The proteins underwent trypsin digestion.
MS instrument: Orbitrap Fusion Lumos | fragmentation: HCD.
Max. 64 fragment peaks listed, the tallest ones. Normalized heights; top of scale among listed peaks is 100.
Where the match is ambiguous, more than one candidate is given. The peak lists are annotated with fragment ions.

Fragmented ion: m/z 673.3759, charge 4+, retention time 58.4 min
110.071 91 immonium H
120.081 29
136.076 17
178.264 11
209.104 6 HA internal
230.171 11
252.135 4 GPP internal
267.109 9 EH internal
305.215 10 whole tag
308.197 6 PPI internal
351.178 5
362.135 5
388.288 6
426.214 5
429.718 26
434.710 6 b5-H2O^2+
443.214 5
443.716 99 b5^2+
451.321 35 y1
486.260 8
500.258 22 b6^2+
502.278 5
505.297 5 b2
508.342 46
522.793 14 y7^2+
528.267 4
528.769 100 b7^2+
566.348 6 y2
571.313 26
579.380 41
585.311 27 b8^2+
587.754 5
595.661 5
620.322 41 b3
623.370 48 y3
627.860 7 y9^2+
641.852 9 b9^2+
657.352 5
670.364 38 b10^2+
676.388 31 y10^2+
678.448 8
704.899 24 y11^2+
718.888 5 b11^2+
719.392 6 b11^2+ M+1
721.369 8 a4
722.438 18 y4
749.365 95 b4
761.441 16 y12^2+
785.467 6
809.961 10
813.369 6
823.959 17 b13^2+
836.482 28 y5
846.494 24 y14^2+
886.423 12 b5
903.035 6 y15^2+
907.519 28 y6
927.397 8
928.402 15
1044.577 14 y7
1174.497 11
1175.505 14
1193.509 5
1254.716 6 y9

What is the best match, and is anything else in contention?
- [+304.2071]-AEDEHLGILGPPIHANVGDK[+304.2071]: confident

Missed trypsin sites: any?
Count: 0.